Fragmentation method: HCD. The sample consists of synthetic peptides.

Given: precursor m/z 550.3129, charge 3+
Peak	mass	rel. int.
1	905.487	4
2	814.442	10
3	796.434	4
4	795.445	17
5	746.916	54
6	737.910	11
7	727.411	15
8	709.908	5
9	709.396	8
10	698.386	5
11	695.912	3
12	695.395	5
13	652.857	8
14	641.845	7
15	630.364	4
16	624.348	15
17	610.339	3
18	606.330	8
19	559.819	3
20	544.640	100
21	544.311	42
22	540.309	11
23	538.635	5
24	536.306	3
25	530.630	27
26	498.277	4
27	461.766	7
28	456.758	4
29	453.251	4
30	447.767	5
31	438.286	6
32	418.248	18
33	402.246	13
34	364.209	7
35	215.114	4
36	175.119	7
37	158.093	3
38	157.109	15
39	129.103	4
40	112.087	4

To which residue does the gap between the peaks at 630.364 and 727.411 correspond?
Spacing 97.047 -> proline (P), residue mass 97.053.

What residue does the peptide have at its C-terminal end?
R, arginine.

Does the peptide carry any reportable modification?
No modification to report.

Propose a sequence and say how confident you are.
RPLAPSGRSPVEGLGR [99%]

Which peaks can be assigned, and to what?
112.09 R-NH3 immonium, 157.11 y1-H2O, 158.09 y1-NH3, 175.12 y1, 215.11 y2-NH3, 364.21 y7++, 402.25 y4, 418.25 b8++, 438.29 b4, 453.25 b9-NH3++, 461.77 b9++, 498.28 y15+++, 544.31 precursor-H2O+++, 544.64 precursor-NH3+++, 559.82 b11++, 606.33 y12++, 624.35 b12++, 630.36 y6, 641.85 y13++, 652.86 b13++, 698.39 y14++, 709.40 b14++, 727.41 y7, 737.91 b15++, 746.92 y15++, 796.43 y8-H2O, 814.44 y8, 905.49 b9-NH3